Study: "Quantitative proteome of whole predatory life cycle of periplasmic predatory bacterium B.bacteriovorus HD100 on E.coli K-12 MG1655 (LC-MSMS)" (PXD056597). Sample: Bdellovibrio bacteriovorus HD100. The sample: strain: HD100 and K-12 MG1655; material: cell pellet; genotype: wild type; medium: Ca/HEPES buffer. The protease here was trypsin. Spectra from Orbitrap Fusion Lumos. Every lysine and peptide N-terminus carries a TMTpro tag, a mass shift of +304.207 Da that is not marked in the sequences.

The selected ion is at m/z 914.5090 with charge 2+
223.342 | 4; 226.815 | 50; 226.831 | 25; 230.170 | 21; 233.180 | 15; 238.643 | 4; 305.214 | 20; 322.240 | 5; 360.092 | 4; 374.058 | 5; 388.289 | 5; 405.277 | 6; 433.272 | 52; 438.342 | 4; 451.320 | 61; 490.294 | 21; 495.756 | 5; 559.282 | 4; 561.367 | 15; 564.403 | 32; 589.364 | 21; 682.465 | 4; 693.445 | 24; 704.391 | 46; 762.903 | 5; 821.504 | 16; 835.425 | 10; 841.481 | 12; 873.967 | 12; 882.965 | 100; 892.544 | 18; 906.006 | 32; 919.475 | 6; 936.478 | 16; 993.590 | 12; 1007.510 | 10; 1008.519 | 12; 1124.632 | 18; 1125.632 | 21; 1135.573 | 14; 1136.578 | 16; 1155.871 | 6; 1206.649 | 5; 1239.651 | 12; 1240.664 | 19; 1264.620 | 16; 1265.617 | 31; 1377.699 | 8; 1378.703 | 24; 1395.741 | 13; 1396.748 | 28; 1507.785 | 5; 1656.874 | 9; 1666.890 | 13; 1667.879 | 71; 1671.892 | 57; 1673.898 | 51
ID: QGVDMTAQELK
ID confidence: 99%
Other candidates: none
Elemental formula: C66[13C]14H136N16[15N]4O25S | Monoisotopic mass: 1827.0057 Da | Share of listed intensity explained: 47% | Backbone bonds with an ion: 10 of 10 | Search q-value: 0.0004 | Organism: Bdellovibrio bacteriovorus | Neutral mass: 1827.003 Da
Peak assignments: 451.320 -> y1, 564.403 -> y2, 693.445 -> y3, 821.504 -> y4, 892.544 -> y5, 993.590 -> y6, 1124.632 -> y7, 1239.651 -> y8, 1395.741 -> y10, 433.272 -> b1, 490.294 -> b2, 589.364 -> b3, 704.391 -> b4, 835.425 -> b5, 936.478 -> b6, 1007.510 -> b7, 1135.573 -> b8, 1264.620 -> b9, 1377.699 -> b10, 405.277 -> a1, 561.367 -> a3, 906.006 -> p-NH3^2+, 305.214 -> cleaved tag, 1008.519 -> b7 isotope, 1125.632 -> y7 isotope, 1136.578 -> b8 isotope